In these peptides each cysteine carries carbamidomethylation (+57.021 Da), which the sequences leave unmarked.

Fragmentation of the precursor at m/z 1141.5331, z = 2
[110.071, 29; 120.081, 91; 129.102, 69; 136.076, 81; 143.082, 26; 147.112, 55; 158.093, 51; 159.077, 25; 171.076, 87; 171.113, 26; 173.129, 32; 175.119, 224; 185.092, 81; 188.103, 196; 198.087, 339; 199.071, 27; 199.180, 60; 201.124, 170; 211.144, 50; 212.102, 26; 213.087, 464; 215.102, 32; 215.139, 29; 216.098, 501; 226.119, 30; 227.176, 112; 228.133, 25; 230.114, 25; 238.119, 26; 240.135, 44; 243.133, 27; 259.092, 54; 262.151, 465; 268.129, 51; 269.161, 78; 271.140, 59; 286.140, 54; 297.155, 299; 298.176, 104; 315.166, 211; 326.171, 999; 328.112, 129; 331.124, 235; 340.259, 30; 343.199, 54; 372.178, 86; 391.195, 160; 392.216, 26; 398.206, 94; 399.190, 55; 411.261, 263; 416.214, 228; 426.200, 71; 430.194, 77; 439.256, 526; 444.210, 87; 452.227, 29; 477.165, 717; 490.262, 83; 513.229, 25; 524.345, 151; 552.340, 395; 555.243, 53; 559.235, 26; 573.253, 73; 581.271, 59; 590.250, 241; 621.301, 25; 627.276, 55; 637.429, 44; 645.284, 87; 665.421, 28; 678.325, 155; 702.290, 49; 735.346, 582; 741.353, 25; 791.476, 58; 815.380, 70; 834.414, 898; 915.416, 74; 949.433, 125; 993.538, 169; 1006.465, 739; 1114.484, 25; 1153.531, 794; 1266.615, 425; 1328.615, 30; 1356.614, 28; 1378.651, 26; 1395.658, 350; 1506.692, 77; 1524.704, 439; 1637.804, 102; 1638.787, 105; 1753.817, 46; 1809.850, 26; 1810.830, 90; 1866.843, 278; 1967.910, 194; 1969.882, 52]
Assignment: NTVTGGDIEELFGDVGGMVESR
ID confidence: confident
Modified residues: none | Calculated monoisotopic mass: 2281.0532 Da | Bond coverage: 18 of 21 | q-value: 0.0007 | Protein: Polymerase delta-interacting protein 3 isoform X1 (LOC118266647, A0A9R0D0H4) | Protein positions: 278-299 | Precursor neutral mass: 2281.052 Da
Annotated peaks:
ion	m/z
imm. F	120.081
y1-17	158.093
int. TG	159.077
int. TV-28	173.129
y1	175.119
a2	188.103
b2-18	198.087
b2-17	199.071
int. TV	201.124
int. DV	215.102
int. IE-28	215.139
b2	216.098
int. IE	243.133
int. EE	259.092
y2	262.151
int. GDI	286.140
b3-18	297.155
b3	315.166
int. TGGD	331.124
int. IEE	372.178
y3	391.195
b4-18	398.206
b4-17	399.190
b4	416.214
y4	490.262
b6-17	513.229
y5	621.301
b7-18	627.276
b7	645.284
y6	678.325
y7	735.346
y8	834.414
y9	949.433
y10	1006.465
y11	1153.531
y12	1266.615
y13	1395.658
y14-18	1506.692
y14	1524.704
y18	1866.843
y19	1967.910

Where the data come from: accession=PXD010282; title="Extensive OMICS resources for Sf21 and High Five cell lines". Species in the dataset: Spodoptera frugiperda and Trichoplusia ni. Experimental condition: strain: Sf21; material: cells; extract: tryptic peptides, high pH reversed-phase prefractionated; method: MaxQuant Andromeda peak list, HCD FTMS. The sample was digested using trypsin. Peaks come from MaxQuant's processed lists, in which most multiply charged fragments are given as 1+.